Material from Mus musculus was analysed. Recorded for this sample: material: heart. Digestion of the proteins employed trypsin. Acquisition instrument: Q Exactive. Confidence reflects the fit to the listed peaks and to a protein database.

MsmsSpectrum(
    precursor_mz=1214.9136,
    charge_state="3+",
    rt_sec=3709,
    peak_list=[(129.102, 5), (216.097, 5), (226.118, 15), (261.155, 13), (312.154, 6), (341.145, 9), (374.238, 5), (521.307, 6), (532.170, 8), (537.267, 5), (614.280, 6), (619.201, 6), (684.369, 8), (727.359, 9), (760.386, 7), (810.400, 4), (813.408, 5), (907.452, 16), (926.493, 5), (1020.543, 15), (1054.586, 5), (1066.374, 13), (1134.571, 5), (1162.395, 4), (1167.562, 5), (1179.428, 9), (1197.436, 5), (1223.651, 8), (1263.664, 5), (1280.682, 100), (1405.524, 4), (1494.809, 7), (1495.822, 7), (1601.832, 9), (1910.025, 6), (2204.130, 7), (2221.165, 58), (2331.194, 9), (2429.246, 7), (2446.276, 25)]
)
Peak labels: 129.102 y1-H2O+ | 216.097 b2+ | 226.118 int. PQ | 261.155 y2+ | 312.154 int. PVD | 374.238 y3+ | 521.307 y4+ | 532.170 b5-NH3+ | 537.267 int. PQPVD | 619.201 b6-NH3+ | 684.369 y5+ | 760.386 int. PEKLEY | 813.408 y6+ | 926.493 y7+ | 1054.586 y8+ | 1066.374 b10-NH3+ | 1179.428 b11-H2O+ | 1197.436 b11+ | 1223.651 y21++ | 1263.664 y10-NH3+ | 1280.682 y10+ | 1405.524 b13-NH3+ | 1494.809 y12+ | 1495.822 y12+ 13C | 1910.025 y16+ | 2204.130 y19-NH3+ | 2221.165 y19+ | 2331.194 y20-H2O+ | 2429.246 y21-NH3+ | 2446.276 y21+
Likeliest peptide: QSSMDSEGNFNPQPVDTSNITIPEKLEYFINK, strong
Mods: none
Elemental formula: C159H244N40O56S
Monoisotopic mass: 3641.7196 Da
Share of listed intensity explained: 82%